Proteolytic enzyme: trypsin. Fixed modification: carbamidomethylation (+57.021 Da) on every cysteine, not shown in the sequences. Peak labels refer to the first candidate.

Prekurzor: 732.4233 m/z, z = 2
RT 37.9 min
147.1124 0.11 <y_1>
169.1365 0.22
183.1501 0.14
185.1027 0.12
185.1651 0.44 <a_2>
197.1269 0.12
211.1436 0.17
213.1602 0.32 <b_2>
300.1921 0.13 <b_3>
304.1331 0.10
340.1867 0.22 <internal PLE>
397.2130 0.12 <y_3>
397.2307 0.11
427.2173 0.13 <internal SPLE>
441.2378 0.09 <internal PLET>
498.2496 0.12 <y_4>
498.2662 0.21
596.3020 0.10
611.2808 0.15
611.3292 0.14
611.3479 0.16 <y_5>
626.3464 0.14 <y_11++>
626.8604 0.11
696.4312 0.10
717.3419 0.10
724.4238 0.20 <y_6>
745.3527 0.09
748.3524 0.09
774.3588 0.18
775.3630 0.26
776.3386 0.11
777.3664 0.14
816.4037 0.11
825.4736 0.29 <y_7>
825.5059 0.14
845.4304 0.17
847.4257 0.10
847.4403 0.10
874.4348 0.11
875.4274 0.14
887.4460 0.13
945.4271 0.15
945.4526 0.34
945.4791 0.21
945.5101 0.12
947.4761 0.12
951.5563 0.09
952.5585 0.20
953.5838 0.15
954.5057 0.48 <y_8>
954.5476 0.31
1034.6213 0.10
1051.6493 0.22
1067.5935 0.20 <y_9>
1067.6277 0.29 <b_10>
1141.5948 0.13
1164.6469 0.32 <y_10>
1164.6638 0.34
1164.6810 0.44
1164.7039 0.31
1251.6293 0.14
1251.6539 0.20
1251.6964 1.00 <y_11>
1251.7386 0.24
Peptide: VISPLETLLTSYK
How sure: confident
Mods: none
Chemical formula: C68H114N14O21
Monoisotopic mass: 1462.8283 Da
Share of listed intensity explained: 39%
Cleavages seen: 10 of 12
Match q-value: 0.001
Precursor neutral mass: 1462.832 Da
Residues the ladder does not order: V1-I2, S11-Y12